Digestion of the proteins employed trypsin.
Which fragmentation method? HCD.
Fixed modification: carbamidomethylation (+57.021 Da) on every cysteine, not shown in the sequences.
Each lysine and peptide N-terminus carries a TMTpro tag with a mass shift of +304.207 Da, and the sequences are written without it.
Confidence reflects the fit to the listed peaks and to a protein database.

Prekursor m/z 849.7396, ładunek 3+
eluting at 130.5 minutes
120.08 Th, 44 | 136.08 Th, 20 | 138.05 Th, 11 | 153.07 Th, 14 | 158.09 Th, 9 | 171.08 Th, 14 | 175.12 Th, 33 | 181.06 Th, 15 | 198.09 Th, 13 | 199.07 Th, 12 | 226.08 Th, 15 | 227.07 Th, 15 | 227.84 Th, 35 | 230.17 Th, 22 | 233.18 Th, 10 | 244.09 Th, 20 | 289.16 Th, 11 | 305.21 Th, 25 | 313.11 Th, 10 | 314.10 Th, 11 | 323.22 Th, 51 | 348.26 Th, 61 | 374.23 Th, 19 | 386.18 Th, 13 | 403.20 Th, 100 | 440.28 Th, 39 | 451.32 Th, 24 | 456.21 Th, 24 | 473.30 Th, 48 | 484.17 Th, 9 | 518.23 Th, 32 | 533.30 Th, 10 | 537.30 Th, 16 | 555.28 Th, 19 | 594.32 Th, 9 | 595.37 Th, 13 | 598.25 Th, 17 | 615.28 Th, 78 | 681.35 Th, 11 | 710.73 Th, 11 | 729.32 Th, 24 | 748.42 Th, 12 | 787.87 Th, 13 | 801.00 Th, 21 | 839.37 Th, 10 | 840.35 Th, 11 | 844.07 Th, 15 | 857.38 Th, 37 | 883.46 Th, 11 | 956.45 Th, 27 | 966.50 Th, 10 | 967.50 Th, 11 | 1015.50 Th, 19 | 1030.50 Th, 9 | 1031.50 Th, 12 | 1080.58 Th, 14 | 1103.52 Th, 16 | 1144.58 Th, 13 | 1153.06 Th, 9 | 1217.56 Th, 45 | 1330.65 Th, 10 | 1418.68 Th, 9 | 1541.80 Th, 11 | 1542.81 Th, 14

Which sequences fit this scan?
QDSSTGSYSINFVQNPN(deam)NNR
Match probability: 99%

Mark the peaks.
120.08 is imm. F, 136.08 is imm. Y, 158.09 is y1-NH3, 175.12 is y1, 289.16 is y2, 305.21 is tag ion, 386.18 is y3-NH3, 403.20 is y3, 518.23 is y4, 598.25 is y5-NH3, 615.28 is y5, 729.32 is y6, 840.35 is y7-NH3, 844.07 is p-NH3 3+, 857.38 is y7, 956.45 is y8, 1103.52 is y9, 1217.56 is b9, 1330.65 is b10

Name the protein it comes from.
Tetratricopeptide repeat protein 1 (TTC1, Q99614), residues 273 to 292.